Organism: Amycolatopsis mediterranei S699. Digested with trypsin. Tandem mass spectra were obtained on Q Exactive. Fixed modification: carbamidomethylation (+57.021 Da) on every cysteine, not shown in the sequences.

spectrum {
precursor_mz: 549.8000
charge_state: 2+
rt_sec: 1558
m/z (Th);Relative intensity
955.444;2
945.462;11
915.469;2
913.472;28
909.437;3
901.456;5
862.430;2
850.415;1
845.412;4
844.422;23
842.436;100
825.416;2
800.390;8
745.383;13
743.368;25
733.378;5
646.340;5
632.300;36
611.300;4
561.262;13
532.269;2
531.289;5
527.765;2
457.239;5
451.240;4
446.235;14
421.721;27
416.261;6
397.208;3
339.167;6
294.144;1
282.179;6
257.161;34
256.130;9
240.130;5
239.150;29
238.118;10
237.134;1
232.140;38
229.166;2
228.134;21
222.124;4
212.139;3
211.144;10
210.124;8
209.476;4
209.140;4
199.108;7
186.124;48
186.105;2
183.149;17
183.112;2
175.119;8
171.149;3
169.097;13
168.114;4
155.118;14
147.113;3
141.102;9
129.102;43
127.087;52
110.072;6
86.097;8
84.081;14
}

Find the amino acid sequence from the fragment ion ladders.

Precursor neutral mass is 1097.585 Da (m/z 549.8000, charge state 2+).

y ladder as read from the C-terminus, with water plus a proton (19.018) as the base:
y1 175.119: +156.101 = R
y2 232.140: +57.021 = G
y4 446.235: +214.095 = maybe D + V; order not shown
y5 561.262: +115.027 = D
y6 632.300: +71.038 = A
y7 745.383: +113.083 = L/I
y8 842.436: +97.053 = P
y9 913.472: +71.036 = A
Beyond the last y ion, up to the whole peptide (MH+): 185.12 = maybe G + K; order not shown

b series, N-terminal end first, starting from the mass of a proton (1.007):
b2 186.124: +185.117 = maybe G + K; order not shown
b3 257.161: +71.037 = A

That gives [gap 185.117]APLAD[gap 214.095]GR; these steps do not settle the rest. L is written for L/I.

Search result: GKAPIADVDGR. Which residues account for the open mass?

Gap 185.117 -> GK (185.116)
Gap 214.095 -> VD (214.095)
Peptide mass: 1097.583 Da (calculated).

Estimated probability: 99%
Marked peaks:
imm K-NH3	84.081
imm L/I	86.097
b2-H2O	168.114
b2-NH3	169.097
y1	175.119
internal PI-CO	183.149
b2	186.124
internal PI	211.144
a3	229.166
y2	232.140
b3-H2O	239.150
b3	257.161
internal API	282.179
internal PIAD	397.208
y8 2+	421.721
y4	446.235
y9 2+	457.239
y5	561.262
internal PIADVD	611.300
y6	632.300
y7	745.383
y8-NH3	825.416
y8	842.436
y9	913.472